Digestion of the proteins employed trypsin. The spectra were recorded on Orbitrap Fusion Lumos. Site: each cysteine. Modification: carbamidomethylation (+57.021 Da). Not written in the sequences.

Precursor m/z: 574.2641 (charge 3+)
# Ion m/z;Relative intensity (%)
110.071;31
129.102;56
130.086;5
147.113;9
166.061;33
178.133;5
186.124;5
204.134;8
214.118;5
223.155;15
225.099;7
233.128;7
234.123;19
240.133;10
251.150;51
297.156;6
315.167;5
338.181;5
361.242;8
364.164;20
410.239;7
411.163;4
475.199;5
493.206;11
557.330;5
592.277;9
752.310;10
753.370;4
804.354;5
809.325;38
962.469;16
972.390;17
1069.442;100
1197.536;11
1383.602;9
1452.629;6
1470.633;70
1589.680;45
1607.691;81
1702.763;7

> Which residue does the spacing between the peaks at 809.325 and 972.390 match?
The interval measures 163.065 and matches tyrosine (Y), residue mass 163.063.

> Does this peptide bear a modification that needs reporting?
No.

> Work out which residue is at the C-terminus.
K, that is, lysine.

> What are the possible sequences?
IHSGEKPYGCVECGK
Chance of being right: 0.99

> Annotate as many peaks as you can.
110.071 imm. H | 129.102 y1-H2O | 130.086 y1-NH3 | 147.113 y1 | 186.124 y2-H2O | 204.134 y2 | 223.155 a2 | 225.099 internal HS | 251.150 b2 | 297.156 internal GEK-H2O | 315.167 internal GEK | 338.181 b3 | 364.164 y3 | 411.163 internal HSGE | 475.199 y4-H2O | 493.206 y4 | 592.277 y5 | 752.310 y6 | 804.354 y14++ | 809.325 y7 | 972.390 y8 | 1069.442 y9 | 1197.536 y10 | 1383.602 y12 | 1452.629 y13-H2O | 1470.633 y13 | 1589.680 y14-H2O | 1607.691 y14

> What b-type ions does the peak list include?
b2 and b3.

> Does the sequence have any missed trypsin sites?
Count: 0.